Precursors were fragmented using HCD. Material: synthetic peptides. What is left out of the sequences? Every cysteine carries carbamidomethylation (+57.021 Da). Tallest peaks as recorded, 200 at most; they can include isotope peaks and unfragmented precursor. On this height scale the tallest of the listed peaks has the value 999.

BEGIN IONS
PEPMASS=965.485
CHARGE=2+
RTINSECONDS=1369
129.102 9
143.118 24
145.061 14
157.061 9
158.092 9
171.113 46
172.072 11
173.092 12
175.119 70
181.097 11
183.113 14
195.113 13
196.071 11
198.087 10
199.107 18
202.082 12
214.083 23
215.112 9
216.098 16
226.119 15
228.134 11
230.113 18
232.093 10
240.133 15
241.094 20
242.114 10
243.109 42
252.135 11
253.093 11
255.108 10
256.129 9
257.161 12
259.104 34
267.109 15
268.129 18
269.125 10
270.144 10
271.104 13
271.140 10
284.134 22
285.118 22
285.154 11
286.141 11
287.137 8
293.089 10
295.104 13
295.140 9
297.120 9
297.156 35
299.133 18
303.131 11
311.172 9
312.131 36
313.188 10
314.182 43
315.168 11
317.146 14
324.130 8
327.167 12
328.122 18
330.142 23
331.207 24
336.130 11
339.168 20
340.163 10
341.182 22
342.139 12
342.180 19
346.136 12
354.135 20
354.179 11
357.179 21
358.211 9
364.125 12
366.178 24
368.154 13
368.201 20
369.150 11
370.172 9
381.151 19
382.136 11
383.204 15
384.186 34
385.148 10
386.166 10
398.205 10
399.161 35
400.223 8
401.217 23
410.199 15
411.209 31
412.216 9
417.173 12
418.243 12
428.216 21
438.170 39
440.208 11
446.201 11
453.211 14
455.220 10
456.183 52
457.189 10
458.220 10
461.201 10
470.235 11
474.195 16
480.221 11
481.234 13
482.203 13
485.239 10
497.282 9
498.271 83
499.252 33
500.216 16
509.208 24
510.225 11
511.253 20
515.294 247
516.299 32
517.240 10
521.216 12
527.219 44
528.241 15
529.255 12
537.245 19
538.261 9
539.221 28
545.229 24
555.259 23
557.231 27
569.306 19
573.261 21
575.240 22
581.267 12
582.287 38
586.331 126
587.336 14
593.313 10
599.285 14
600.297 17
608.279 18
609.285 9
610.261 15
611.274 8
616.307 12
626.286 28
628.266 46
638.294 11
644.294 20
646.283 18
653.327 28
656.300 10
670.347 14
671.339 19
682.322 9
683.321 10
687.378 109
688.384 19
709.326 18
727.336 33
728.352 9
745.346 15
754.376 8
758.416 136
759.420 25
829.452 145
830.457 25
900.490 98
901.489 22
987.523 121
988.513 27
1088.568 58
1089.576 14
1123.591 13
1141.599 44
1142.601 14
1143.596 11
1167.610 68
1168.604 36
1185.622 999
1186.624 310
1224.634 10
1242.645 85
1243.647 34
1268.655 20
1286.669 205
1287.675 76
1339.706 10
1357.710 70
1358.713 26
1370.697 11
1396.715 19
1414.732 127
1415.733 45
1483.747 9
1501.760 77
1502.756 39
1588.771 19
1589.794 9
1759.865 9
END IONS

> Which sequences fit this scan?
VAGGGSSGATPTSAAATAPSGVR (99%)

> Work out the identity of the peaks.
a(2) (143.118), internal-GS (145.061), y(1)-NH3 (158.092), b(2) (171.113), internal-GGG (172.072), internal-AT (173.092), y(1) (175.119), internal-TP-H2O (181.097), internal-SGA-H2O (198.087), internal-TP (199.107), internal-GGS (202.082), internal-GSS-H2O (214.083), internal-SGA (216.098), b(3) (228.134), internal-GAT (230.113), internal-GSS (232.093), internal-PSG (242.114), internal-AGGG (243.109), internal-ATP-H2O (252.135), internal-APS (256.129), y(2)-NH3 (257.161), internal-GGGS (259.104), internal-PTS-H2O (268.129), internal-ATP (270.144), b(4) (285.154), internal-PTS (286.141), internal-SSGA (303.131), y(3)-NH3 (314.182), internal-AAAT (315.168), internal-SGAT (317.146), internal-GATP (327.167), y(3) (331.207), internal-ATAP (341.182), b(5) (342.180), internal-PTSA (357.179), y(4)-NH3 (401.217), y(4) (418.243), internal-PTSAA (428.216), y(5)-H2O (497.282), y(5)-NH3 (498.271), internal-PTSAAA (499.252), y(5) (515.294), y(5) isotope (516.299), y(6)-NH3 (569.306), b(8) (573.261), y(6) (586.331), y(6) isotope (587.336), y(13)(2+) (593.313), a(9) (616.307), b(9)-H2O (626.286), b(9) (644.294), y(7)-NH3 (670.347), y(7) (687.378), y(7) isotope (688.384), b(10)-H2O (727.336), b(10) (745.346), y(8) (758.416), y(8) isotope (759.420), y(9) (829.452), y(9) isotope (830.457), y(10) (900.490), y(10) isotope (901.489), y(11) (987.523), y(12) (1088.568), y(12) isotope (1089.576), y(13)-H2O (1167.610), y(13)-H2O isotope (1168.604), y(13) (1185.622), y(13) isotope (1186.624), y(14)-H2O (1268.655), y(14) (1286.669), y(14) isotope (1287.675), y(15)-H2O (1339.706), y(15) (1357.710), y(15) isotope (1358.713), y(16)-H2O (1396.715), y(16) (1414.732), y(16) isotope (1415.733), y(17)-H2O (1483.747), y(17) (1501.760), y(17) isotope (1502.756), y(21) (1759.865)

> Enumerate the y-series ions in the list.
y1, y3, y4, y5, y6, y7, y8, y9, y10, y11, y12, y13, y14, y15, y16, y17 and y21.

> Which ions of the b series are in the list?
b2, b3, b4, b5, b8, b9 and b10.

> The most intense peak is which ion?
The annotation at m/z 1185.622 is y(13), which stands for the last 13 residues (PTSAAATAPSGVR), charge 1+.

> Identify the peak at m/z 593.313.
m/z 593.313 is y(13)(2+): the last 13 residues (PTSAAATAPSGVR), charge 2+.